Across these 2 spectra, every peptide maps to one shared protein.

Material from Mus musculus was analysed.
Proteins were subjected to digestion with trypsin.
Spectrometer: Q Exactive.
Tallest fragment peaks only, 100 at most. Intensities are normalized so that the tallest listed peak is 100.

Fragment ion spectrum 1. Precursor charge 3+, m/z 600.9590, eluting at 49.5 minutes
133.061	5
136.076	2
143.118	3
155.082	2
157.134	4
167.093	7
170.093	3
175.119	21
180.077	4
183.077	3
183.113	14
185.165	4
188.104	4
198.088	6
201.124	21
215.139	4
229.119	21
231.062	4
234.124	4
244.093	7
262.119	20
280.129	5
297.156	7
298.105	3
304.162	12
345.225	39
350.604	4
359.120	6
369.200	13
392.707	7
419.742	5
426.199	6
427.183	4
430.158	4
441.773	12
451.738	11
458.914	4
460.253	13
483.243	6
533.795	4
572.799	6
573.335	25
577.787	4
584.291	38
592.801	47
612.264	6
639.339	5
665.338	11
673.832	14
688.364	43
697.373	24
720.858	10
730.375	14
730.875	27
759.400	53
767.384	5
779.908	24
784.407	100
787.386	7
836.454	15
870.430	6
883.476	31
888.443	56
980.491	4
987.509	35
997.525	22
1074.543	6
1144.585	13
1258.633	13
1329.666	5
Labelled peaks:
y1 +R: 175.119
y2 +H[Carbamidomethyl]: 369.200
y3 +N: 483.243
y4 +T: 584.291
y5 +L: 697.373
y6 +S: 784.407
y6++: 392.707
y7 +V: 883.476
y8 +N: 997.525
y9 +F: 1144.585
y9++: 572.799
y10 +N: 1258.633
y11 +A: 1329.666
y11++: 665.338
b2 +LD: 229.119
y6-NH3: 767.384
y8-NH3: 980.491
y12-NH3++: 720.858
a2: 201.124
int(DDQ): 359.120
int(DDQA): 430.158
Candidate peptides:
1) LDDQANFNVSLTNH[Carbamidomethyl]R, probability 0.90

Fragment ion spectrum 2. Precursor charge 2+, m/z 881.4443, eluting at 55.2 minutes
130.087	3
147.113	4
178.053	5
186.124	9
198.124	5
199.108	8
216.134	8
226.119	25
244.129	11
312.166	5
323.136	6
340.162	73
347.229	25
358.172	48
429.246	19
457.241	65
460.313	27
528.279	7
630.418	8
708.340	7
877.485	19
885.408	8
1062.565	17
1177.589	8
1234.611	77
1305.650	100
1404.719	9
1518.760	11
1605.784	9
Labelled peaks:
y1 +K: 147.113
y3 +TV: 347.229
y4 +L: 460.313
y6 +GI: 630.418
y8 +C[Carbamidomethyl]S: 877.485
y10 +NA: 1062.565
y11 +D: 1177.589
y12 +G: 1234.611
y13 +A: 1305.650
y14 +V: 1404.719
y15 +N: 1518.760
y16 +S: 1605.784
b2 +[Carbamidomethyl]-VS: 244.129
b3 +N: 358.172
b4 +V: 457.241
b5 +A: 528.279
b9: 885.408
y1-NH3: 130.087
b2-H2O: 226.119
b3-H2O: 340.162
a2: 216.134
a4: 429.246
Candidate peptides:
1) [Carbamidomethyl]-VSNVAGDNAC[Carbamidomethyl]SGILTVK, probability 0.90

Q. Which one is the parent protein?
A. Titin (Ttn, A2ASS6).